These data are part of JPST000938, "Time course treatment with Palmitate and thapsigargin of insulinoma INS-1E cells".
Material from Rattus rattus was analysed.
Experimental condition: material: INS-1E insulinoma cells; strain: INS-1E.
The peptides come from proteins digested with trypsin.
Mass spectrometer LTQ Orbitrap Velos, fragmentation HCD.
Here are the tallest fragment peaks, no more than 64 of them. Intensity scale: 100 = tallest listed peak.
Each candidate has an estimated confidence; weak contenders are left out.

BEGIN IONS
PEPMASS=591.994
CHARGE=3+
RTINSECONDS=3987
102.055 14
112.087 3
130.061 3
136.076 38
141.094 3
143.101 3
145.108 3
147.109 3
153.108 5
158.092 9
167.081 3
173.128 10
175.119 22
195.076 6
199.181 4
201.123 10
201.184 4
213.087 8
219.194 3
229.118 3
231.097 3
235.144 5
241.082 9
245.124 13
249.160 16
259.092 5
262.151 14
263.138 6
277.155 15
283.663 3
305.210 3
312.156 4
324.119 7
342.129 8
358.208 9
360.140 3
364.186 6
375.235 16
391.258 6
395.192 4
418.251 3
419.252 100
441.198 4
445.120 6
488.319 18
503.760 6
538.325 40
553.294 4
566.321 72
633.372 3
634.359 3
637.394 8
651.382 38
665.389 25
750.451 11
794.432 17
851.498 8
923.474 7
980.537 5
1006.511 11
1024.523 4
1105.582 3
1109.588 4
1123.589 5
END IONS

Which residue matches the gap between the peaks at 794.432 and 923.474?
The peaks are 129.042 apart, matching glutamate (E) with residue mass 129.043.

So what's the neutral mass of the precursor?
1772.960 Da, which is the difference m/z − 1.00728 multiplied by 3.

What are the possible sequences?
[+304.2054]-NFVEETVYLLSR
Confidence: confident, 99%

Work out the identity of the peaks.
y1 (175.12); y2 (262.15); y3 (375.24); y4 (488.32); y5 (651.38); y6 (750.45); y7 (851.50); y8 (980.54); y9 (1109.59); b1 (419.25); b2 (566.32); b3 (665.39); b4 (794.43); b5 (923.47); b6 (1024.52); b7 (1123.59); y1-NH3 (158.09); y2-NH3 (245.12); y3-NH3 (358.21); y5-H2O (633.37); y5-NH3 (634.36); b6-H2O (1006.51); b7-H2O (1105.58); a1 (391.26); a2 (538.33); a3 (637.39); int. TV-CO (173.13); int. TV (201.12); int. ET-H2O (213.09); int. VE (229.12); int. ET (231.10); int. VY-CO (235.14); int. EE-H2O (241.08); int. YL-CO (249.16); int. EE (259.09); int. VY (263.14); int. YL (277.16); int. EET-H2O (342.13); int. EET (360.14); int. TVY (364.19); imm. E (102.06); imm. R-NH3 (112.09); imm. Y (136.08); whole tag (305.21)

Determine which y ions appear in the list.
y1, y2, y3, y4, y5, y6, y7, y8 and y9.

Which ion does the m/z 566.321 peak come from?
Assignment for m/z 566.321: b2, i.e. the first 2 residues (NF), charge 1+.

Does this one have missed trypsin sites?
Zero.